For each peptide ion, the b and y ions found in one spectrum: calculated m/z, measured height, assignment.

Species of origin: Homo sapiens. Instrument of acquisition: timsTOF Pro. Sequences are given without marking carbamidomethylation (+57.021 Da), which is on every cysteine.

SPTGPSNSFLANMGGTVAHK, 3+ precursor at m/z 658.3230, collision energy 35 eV
peak 355.209 / 69 <y3>
peak 454.277 / 31 <y4>
peak 555.325 / 74 <y5>
peak 612.346 / 100 <y6>
peak 669.368 / 84 <y7>
peak 728.321 / 54 <b8>
peak 800.408 / 35 <y8>
peak 815.904 / 91 <y16^2>
peak 844.415 / 83 <y17^2>
peak 875.389 / 48 <b9>
peak 914.451 / 62 <y9>
peak 985.488 / 57 <y10>
peak 1059.510 / 64 <b11>
peak 1173.553 / 19 <b12>

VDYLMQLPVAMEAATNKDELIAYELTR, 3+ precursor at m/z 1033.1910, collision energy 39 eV
peak 378.166 / 53 <b3>
peak 491.250 / 98 <b4>
peak 622.291 / 69 <b5>
peak 750.349 / 18 <b6>
peak 783.412 / 42 <y13^2>
peak 863.433 / 72 <b7>
peak 865.478 / 19 <y7>
peak 984.491 / 75 <y17^2>
peak 1020.009 / 56 <y18^2>
peak 1118.070 / 100 <y20^2>
peak 1174.612 / 57 <y21^2>
peak 1238.641 / 40 <y22^2>
peak 1304.161 / 99 <y23^2>

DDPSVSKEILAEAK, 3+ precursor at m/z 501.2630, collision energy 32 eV
peak 218.150 / 64 <y2>
peak 347.193 / 45 <y3>
peak 531.314 / 100 <y5>
peak 587.838 / 66 <y11^2>
peak 636.364 / 82 <y12^2>
peak 644.398 / 54 <y6>
peak 773.440 / 60 <y7>
peak 901.535 / 46 <y8>
peak 988.567 / 62 <y9>

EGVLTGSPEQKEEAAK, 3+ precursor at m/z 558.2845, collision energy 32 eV
peak 286.140 / 58 <b3>
peak 289.187 / 96 <y3>
peak 515.264 / 100 <y9^2>
peak 547.272 / 47 <y5>
peak 587.291 / 85 <y11^2>
peak 637.815 / 71 <y12^2>
peak 728.352 / 53 <b14^2>
peak 803.426 / 31 <y7>
peak 932.468 / 41 <y8>
peak 1029.521 / 91 <y9>

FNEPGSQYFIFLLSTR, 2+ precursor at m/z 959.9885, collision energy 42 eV
peak 262.119 / 59 <b2>
peak 363.199 / 97 <y3>
peak 391.161 / 100 <b3>
peak 476.283 / 54 <y4>
peak 488.214 / 72 <b4>
peak 545.235 / 32 <b5>
peak 589.367 / 51 <y5>
peak 736.435 / 58 <y6>
peak 760.326 / 34 <b7>
peak 849.519 / 64 <y7>
peak 923.389 / 44 <b8>
peak 996.588 / 66 <y8>
peak 1159.651 / 34 <y9>
peak 1528.816 / 36 <y13>

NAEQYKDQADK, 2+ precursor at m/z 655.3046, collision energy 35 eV
peak 315.130 / 100 <b3>
peak 333.177 / 80 <y3>
peak 576.262 / 88 <y5>
peak 704.357 / 21 <y6>
peak 849.374 / 28 <b7>
peak 867.421 / 44 <y7>

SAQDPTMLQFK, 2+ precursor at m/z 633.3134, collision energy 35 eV
peak 294.181 / 100 <y2>
peak 402.162 / 48 <b4>
peak 422.240 / 60 <y3>
peak 535.324 / 56 <y4>
peak 666.364 / 8 <y5>
peak 731.303 / 25 <b7>
peak 767.412 / 64 <y6>
peak 864.465 / 40 <y7>
peak 979.492 / 81 <y8>

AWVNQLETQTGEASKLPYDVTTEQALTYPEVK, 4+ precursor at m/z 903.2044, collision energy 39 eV
peak 258.124 / 42 <b2>
peak 357.192 / 26 <b3>
peak 472.277 / 37 <y4>
peak 599.294 / 58 <b5>
peak 635.340 / 68 <y5>
peak 712.378 / 100 <b6>
peak 736.388 / 83 <y6>
peak 841.420 / 30 <b7>
peak 849.472 / 46 <y7>
peak 878.947 / 44 <b16^2>
peak 920.509 / 42 <y8>
peak 1048.567 / 19 <y9>
peak 1066.518 / 58 <b19^2>
peak 1171.574 / 46 <b10>
peak 1281.622 / 63 <b23^2>

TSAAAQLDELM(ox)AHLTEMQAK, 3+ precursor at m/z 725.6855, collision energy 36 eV
peak 644.823 / 54 <y11^2>
peak 709.344 / 100 <y12^2>
peak 785.383 / 33 <b15^2>
peak 823.400 / 91 <y14^2>
peak 887.411 / 34 <b9>
peak 922.948 / 54 <y16^2>
peak 958.466 / 72 <y17^2>
peak 993.985 / 66 <y18^2>
peak 1175.555 / 39 <y10>